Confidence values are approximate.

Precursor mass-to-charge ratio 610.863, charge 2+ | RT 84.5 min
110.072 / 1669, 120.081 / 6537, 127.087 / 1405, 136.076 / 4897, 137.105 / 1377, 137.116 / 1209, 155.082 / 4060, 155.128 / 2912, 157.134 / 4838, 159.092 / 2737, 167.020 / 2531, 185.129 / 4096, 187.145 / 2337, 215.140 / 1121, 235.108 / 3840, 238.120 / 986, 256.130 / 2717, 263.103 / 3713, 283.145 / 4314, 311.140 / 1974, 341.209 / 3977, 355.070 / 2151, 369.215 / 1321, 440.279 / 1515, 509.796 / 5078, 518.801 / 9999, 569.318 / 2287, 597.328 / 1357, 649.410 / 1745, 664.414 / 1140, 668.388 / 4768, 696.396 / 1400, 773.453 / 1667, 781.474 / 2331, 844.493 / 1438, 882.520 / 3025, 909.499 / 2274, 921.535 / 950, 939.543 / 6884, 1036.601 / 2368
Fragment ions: {"y1 +K[+8.0142]": 155.128, "y2 +W": 341.209, "y3 +V": 440.279, "y4 +E": 569.318, "y5 +V": 668.388, "y6 +I": 781.474, "y7 +T": 882.520, "y8 +G": 939.543, "y9 +P": 1036.601, "y9++": 518.801, "b2 +LA": 185.129, "y1-H2O": 137.116, "y8-H2O": 921.535, "y9-H2O++": 509.796, "a2": 157.134, "internal PG-CO": 127.087, "internal PG": 155.082, "internal TI-CO": 187.145, "internal TI": 215.140, "internal PGT-H2O": 238.120, "internal PGT": 256.130, "internal PGTI": 369.215, "internal PGTIVE": 597.328, "Imm-W": 159.092}
Likeliest peptide: LAPGTIVEVWK[+8.0142] (confidence 99%)
PTMs: a heavy SILAC label on K11; Molecular formula: C52[13C]6H93N11[15N]2O15; Intensity explained: 64%; Bonds covered: 9 of 10; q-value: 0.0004; Protein match: Beta-hexosaminidase subunit beta (HEXB, P07686); Location: 415-425; Organism: Homo sapiens; Precursor neutral mass: 1219.711 Da

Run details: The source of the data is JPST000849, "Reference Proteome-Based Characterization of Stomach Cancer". Biological source: Homo sapiens. Protein digestion was performed with trypsin. Acquisition details: instrument Q Exactive, fragmentation HCD.